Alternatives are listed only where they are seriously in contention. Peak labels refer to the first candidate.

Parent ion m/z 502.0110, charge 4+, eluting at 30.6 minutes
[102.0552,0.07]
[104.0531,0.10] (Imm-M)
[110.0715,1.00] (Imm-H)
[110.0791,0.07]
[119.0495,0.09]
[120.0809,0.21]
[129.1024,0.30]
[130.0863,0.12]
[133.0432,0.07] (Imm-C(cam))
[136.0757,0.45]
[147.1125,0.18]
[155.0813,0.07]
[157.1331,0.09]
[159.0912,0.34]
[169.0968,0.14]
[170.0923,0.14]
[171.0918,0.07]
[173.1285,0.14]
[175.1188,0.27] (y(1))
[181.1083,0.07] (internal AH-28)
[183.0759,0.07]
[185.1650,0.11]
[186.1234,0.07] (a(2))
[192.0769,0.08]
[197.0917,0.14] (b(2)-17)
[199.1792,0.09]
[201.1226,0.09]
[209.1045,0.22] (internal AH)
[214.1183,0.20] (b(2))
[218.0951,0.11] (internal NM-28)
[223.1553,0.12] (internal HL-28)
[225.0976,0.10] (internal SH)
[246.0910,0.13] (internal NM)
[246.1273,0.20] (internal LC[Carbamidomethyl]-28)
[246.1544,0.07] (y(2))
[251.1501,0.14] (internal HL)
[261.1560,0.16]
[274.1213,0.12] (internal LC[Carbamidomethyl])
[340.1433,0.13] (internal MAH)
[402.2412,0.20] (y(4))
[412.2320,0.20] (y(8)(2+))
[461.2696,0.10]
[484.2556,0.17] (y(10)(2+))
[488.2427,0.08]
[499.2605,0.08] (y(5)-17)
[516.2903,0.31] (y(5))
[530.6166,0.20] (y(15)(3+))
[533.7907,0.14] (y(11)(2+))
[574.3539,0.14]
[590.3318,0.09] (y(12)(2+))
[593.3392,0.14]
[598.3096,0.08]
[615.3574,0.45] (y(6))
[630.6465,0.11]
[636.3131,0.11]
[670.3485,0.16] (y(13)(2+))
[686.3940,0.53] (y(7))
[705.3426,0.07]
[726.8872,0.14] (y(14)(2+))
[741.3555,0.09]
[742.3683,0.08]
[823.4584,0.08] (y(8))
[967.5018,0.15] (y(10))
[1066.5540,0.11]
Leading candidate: VNMAHLC[Carbamidomethyl]IVGSHAVNGVAR 0.99
Elemental formula: C84H141N29O24S2; Monoisotopic mass: 2004.0146 Da; Share of listed intensity explained: 60%; Cleavages seen: 14 of 18; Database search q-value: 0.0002; Protein match: Alpha-1,4 glucan phosphorylase (pygma, A0A1S3L2W8); Residues: 440-458; Protein's organism: Salmo salar; Precursor neutral mass: 2004.015 Da; Order not fixed by the main ion series: V1-N2, M3-A4, G10-S11, G16-V17

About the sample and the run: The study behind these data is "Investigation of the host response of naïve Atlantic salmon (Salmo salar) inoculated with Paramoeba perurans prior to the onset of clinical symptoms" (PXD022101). Taxon: Salmo salar. Protein cleavage by trypsin. The measurements used Q Exactive as the mass spectrometer and HCD for fragmentation.